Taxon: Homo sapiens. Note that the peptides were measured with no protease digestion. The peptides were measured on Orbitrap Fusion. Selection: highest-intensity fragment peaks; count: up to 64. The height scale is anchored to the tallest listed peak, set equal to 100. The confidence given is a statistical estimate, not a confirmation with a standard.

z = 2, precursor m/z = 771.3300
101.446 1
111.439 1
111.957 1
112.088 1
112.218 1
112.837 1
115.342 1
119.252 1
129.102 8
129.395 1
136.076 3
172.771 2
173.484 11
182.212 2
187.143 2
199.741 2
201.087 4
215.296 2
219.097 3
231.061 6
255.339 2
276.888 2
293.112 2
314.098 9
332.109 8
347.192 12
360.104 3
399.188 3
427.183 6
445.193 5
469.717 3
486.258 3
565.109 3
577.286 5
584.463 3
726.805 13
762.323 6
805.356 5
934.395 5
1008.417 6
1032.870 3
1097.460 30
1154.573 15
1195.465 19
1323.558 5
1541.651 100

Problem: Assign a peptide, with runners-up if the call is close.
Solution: DDTIYEDEDVKEA
Match confidence: 99%

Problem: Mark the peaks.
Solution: 1541.65 -> parent | 1097.46 -> y(9) | 1195.47 -> b(10) | 726.81 -> b(12)(2+) | 347.19 -> y(3) | 314.10 -> b(3)-H2O | 332.11 -> b(3) | 762.32 -> parent-H2O(2+) | 427.18 -> b(4)-H2O | 231.06 -> b(2) | 445.19 -> b(4) | 934.40 -> y(8) | 805.36 -> y(7) | 1323.56 -> b(11) | 201.09 -> y(2)-H2O | 360.10 -> int(DED) | 136.08 -> imm. Y | 219.10 -> y(2) | 293.11 -> int(YE)

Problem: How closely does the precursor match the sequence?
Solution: The calculated m/z comes out at 771.3281, for an error of +2.4 ppm.

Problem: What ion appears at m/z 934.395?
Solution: m/z 934.395 corresponds to y(8), i.e. the last 8 residues (EDEDVKEA), charge 1+.

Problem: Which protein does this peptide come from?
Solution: Cytochrome b-c1 complex subunit 7 (UQCRB, P14927), residues 35 to 47.

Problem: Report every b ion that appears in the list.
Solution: b2, b3, b4, b10, b11 and b12.